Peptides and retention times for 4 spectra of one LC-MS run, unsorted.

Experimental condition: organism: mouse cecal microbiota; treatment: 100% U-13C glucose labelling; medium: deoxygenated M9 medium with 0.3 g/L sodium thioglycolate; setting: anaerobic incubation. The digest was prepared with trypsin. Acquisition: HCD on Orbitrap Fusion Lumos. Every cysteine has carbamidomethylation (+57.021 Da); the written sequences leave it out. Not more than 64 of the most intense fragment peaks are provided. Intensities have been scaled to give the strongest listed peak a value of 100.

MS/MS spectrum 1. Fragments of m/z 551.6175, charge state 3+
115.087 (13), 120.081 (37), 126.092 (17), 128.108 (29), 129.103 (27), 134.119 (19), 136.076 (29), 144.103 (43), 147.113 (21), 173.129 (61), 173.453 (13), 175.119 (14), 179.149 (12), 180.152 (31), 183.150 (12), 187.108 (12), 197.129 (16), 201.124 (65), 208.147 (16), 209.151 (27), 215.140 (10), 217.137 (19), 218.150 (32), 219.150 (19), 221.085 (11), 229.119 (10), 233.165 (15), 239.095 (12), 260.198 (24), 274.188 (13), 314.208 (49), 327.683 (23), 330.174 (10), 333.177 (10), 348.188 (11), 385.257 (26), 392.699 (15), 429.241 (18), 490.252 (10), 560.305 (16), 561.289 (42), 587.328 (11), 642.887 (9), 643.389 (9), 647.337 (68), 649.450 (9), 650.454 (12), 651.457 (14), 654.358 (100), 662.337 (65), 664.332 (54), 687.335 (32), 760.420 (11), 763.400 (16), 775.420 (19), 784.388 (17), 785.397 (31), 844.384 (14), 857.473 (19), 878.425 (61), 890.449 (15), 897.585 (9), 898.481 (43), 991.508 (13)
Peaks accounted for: 147.113 is y1+, 260.198 is y2+, 490.252 is y4+, 561.289 is y5+, 662.337 is y6+, 775.420 is y7+, 890.449 is y8+, 664.332 is b6+, 763.400 is b7+, 878.425 is b8+, 991.508 is b9+, 129.103 is y1-H2O+, 136.076 is imm(Y)
Ranked matches: {"KGVTYDVDLTADDLK": "99%"}
tR = 41.8 min

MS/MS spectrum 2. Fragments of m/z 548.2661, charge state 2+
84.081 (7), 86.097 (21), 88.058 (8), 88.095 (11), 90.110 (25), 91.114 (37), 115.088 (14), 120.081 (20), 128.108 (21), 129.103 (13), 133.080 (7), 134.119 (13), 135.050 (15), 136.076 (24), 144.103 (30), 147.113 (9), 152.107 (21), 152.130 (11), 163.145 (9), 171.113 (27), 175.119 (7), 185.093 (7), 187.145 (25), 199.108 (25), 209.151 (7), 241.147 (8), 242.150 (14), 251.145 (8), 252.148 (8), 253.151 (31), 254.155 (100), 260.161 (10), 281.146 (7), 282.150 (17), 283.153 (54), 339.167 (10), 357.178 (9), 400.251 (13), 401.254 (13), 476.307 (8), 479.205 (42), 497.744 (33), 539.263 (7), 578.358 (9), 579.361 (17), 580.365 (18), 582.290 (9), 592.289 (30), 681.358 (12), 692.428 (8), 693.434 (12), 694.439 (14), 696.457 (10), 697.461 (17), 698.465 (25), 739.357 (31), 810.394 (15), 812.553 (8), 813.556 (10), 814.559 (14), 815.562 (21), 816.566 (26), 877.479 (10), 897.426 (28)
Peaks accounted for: 175.119 is y1+, 479.205 is y4+, 592.289 is y5+, 739.357 is y6+, 810.394 is y7+, 897.426 is y8+, 497.744 is y9++, 199.108 is b2+, 357.178 is b4+, 339.167 is b4-H2O+, 171.113 is a2+, 539.263 is precursor-H2O++, 86.097 is imm(L/I), 120.081 is imm(F)
Ranked matches: {"TPSAFLGSCR": "99%"}
tR = 21.1 min

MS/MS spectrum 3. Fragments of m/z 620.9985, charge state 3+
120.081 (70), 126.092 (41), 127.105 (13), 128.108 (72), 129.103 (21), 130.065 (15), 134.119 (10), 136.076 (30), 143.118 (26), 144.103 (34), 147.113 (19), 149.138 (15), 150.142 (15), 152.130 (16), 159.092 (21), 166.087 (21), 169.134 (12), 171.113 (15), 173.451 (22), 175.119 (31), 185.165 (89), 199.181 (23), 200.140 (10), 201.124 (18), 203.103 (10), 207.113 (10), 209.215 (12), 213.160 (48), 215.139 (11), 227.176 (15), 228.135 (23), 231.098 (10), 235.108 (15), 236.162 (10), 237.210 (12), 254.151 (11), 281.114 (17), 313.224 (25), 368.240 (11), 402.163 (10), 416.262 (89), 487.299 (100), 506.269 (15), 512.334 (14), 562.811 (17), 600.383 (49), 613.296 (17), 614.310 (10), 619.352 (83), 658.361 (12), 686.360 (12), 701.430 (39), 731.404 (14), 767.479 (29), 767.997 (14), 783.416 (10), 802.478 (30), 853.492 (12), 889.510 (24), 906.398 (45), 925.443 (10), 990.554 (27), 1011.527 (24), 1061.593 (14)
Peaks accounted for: 175.119 is y1+, 416.262 is y4+, 487.299 is y5+, 600.383 is y6+, 701.430 is y7+, 802.478 is y8+, 889.510 is y9+, 990.554 is y10+, 1061.593 is y11+, 213.160 is b2+, 614.310 is b7+, 185.165 is a2+, 228.135 is internal LGG, 159.092 is imm(W)
Ranked matches: {"VLGGADTWATSTTIAGALR": "99%"}
tR = 66.9 min

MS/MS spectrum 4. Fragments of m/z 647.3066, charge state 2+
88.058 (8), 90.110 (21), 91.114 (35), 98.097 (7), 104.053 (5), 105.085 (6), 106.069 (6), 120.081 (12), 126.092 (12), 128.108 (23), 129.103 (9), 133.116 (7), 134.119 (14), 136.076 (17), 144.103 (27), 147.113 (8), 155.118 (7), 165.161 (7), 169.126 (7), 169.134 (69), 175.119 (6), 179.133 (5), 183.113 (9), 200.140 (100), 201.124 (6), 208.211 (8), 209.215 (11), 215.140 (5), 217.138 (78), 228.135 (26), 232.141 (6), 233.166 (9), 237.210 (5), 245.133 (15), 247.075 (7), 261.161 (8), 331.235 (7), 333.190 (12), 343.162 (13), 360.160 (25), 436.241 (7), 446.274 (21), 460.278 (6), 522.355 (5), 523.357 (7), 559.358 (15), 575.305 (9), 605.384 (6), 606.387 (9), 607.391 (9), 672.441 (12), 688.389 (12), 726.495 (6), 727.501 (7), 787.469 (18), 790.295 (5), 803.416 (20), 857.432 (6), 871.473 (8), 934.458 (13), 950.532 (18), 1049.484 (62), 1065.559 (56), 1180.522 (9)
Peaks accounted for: 147.113 is y1+, 331.235 is y3+, 460.278 is y4+, 575.305 is y5+, 688.389 is y6+, 803.416 is y7+, 934.458 is y8+, 1049.484 is y9+, 1180.522 is y10+, 245.133 is b2+, 360.160 is b3+, 129.103 is y1-H2O+, 217.138 is a2+, 104.053 is imm(M)
Ranked matches: {"LMDMDIDEALK": "99%"}
Further peaks fit a co-eluting peptide: NIDYDLIITGR, 2+, precursor 646.85. Ions: 175.119 is y1+, 228.135 is b2+, 232.141 is y2+, 333.190 is y3+, 343.162 is b3+, 446.274 is y4+, 559.358 is y5+, 672.441 is y6+, 787.469 is y7+, 950.532 is y8+, 1065.559 is y9+
tR = 57.6 min